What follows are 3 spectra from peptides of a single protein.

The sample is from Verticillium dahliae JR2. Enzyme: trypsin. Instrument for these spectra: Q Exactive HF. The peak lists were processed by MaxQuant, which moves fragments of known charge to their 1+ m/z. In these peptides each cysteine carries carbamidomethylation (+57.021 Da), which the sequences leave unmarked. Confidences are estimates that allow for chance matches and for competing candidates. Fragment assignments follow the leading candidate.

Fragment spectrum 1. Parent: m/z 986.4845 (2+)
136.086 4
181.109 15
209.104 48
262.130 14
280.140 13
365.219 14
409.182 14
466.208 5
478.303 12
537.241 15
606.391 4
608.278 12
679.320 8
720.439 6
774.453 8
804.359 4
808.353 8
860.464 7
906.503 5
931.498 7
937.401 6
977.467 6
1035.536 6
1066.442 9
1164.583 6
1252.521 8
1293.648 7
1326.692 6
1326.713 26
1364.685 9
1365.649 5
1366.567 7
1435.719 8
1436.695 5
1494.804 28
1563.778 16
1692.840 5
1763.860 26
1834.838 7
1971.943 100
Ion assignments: 365.22 = y3 +FAK, 478.30 = y4 +L, 606.39 = y5 +K, 720.44 = y6 +N, 1293.65 = y10, 1364.69 = y11 +A, 1435.72 = y12 +A, 1563.78 = y14 +GA, 1763.86 = y16 +AE, 209.10 = b2 +HA, 280.14 = b3 +A, 409.18 = b4 +E, 466.21 = b5 +G, 537.24 = b6 +A, 608.28 = b7 +A, 679.32 = b8 +A, 808.35 = b9 +E, 937.40 = b10 +E, 1066.44 = b11 +E, 1252.52 = b12 +W, 1366.57 = b13 +N, 262.13 = b3-H2O, 181.11 = a2, 977.47 = prec-H2O^2+, 1971.94 = prec
Sequence: HAAEGAAAEEEWNKLFAK - almost certain

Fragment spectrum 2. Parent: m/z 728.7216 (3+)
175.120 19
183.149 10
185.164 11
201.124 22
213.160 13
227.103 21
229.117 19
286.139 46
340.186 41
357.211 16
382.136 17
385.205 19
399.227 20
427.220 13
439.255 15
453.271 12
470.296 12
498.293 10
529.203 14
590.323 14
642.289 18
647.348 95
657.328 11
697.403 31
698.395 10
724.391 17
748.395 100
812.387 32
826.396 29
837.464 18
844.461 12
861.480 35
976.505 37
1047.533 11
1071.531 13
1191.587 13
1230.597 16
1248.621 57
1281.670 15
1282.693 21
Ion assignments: 175.12 = y1 +R, 590.32 = y5, 647.35 = y6 +G, 748.40 = y7 +T, 861.48 = y8 +L, 976.51 = y9 +D, 1047.53 = y10 +A, 1191.59 = y12 +GS, 1248.62 = y13 +G, 229.12 = b2 +VE, 286.14 = b3 +G, 385.21 = b4 +V, 498.29 = b5 +L, 724.39 = b7 +PE, 837.46 = b8 +L, 844.46 = y8-NH3, 1230.60 = y13-H2O, 201.12 = a2, 357.21 = a4, 470.30 = a5, 185.16 = int VL-CO, 213.16 = int VL, 227.10 = int PE, 340.19 = int LPE, 439.26 = int VLPE, 453.27 = int LPEL
Sequence: VEGVLPELVGGSADLTGSNLTR - almost certain

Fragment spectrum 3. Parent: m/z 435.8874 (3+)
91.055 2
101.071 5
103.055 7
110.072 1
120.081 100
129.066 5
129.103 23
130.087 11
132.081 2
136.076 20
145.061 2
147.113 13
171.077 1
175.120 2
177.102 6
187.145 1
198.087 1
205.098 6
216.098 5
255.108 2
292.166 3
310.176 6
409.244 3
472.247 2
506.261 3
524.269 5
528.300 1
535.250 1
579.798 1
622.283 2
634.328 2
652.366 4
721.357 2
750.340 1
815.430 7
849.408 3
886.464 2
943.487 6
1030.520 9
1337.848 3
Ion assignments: 147.11 = y1 +K, 310.18 = y2 +Y, 409.24 = y3 +V, 524.27 = y4 +D, 652.37 = y5 +K, 815.43 = y6 +Y, 886.46 = y7 +A, 943.49 = y8 +G, 472.25 = y8^2+, 1030.52 = y9 +S, 579.80 = y11^2+ +GA, 205.10 = b2 +FG, 129.10 = y1-H2O, 130.09 = y1-NH3, 292.17 = y2-H2O, 506.26 = y4-H2O, 177.10 = a2, 101.07 = int GA-CO, 129.07 = int GA, 145.06 = int SG, 198.09 = int GAS-H2O, 216.10 = int GAS, 120.08 = immonium F, 136.08 = immonium Y
Sequence: FGASGAYKDVYK - almost certain

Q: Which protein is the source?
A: Transketolase (BJF96_g2608, A0A2J8FS45).

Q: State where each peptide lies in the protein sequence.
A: HAAEGAAAEEEWNKLFAK (301-318), VEGVLPELVGGSADLTGSNLTR (369-390), FGASGAYKDVYK (636-647).

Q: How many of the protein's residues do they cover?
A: Of the 685 residues in the protein, the peptides cover 52, or 8%.